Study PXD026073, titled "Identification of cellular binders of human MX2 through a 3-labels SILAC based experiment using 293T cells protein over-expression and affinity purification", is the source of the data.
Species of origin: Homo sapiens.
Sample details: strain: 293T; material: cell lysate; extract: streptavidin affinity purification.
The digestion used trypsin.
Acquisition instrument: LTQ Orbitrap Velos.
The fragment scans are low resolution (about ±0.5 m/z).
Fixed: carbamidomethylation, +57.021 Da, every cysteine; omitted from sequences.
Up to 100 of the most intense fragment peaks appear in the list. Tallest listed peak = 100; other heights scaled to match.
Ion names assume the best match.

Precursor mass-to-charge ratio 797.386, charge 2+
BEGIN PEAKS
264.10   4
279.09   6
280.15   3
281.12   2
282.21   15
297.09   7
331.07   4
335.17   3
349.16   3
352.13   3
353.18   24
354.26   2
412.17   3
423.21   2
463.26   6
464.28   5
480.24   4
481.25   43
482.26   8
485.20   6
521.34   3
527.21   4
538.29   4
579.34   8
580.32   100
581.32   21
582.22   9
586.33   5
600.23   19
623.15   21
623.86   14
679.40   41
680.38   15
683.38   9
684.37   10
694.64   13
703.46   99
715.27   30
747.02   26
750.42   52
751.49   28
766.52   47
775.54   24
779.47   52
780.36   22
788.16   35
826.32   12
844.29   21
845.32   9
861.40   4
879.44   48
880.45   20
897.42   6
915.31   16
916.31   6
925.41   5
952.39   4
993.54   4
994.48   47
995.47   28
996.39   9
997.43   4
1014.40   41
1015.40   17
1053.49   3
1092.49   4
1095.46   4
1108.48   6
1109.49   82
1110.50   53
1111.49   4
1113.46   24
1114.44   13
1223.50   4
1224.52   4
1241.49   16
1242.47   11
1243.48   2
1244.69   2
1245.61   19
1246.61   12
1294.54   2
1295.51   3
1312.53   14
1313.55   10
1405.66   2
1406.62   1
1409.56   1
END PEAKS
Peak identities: 282.21 y2, 353.18 y3, 481.25 y4, 580.32 y5, 679.40 y6, 750.42 y7, 879.44 y8, 994.48 y9, 1109.49 y10, 1245.61 y11, 1405.66 y12, 703.46 y12 2+, 747.02 y13 2+, 349.16 b3, 485.20 b4, 600.23 b5, 715.27 b6, 844.29 b7, 915.31 b8, 1014.40 b9, 1113.46 b10, 1241.49 b11, 1312.53 b12, 1409.56 b13, 264.10 y2-H2O, 335.17 y3-H2O, 463.26 y4-H2O, 861.40 y8-H2O, 1092.49 y10-NH3, 331.07 b3-H2O, 826.32 b7-H2O, 897.42 b8-H2O, 1095.46 b10-H2O, 1223.50 b11-H2O, 1224.52 b11-NH3, 1294.54 b12-H2O, 1295.51 b12-NH3, 788.16 precursor-H2O 2+, 354.26 y3 iso1, 482.26 y4 iso1, 581.32 y5 iso1, 680.38 y6 iso1, 751.49 y7 iso1, 845.32 b7 iso1, 880.45 y8 iso1, 916.31 b8 iso1, 995.47 y9 iso1, 1015.40 b9 iso1, 1110.50 y10 iso1, 1114.44 b10 iso1, 1242.47 b11 iso1, 1246.61 y11 iso1, 1313.55 b12 iso1, 1406.62 y12 iso1
Peptide matches:
* TSCK(+8)DDEAVVQAPR(+10) | 99%
Modifications: a heavy SILAC label on K4 and a heavy SILAC label on R14 | Theoretical neutral mass: 1592.7583 Da | Backbone bonds with an ion: 13 of 13 | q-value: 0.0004 | Species: Homo sapiens